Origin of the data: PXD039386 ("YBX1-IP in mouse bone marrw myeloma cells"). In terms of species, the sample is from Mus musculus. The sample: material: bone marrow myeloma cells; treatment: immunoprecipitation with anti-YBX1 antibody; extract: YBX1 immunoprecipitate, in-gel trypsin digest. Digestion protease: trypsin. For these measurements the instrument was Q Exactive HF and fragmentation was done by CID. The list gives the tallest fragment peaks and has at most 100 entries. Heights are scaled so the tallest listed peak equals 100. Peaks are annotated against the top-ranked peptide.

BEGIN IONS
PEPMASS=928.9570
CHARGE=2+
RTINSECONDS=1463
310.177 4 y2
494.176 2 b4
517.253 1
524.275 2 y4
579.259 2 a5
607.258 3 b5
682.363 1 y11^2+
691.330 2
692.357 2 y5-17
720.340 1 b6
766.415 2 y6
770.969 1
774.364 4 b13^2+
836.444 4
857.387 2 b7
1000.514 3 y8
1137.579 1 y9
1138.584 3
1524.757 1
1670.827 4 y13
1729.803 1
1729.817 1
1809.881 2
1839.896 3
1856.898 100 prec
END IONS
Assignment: ADFC(+57.02)IIHYAGK(+57.02)VDYK (confidence 70%)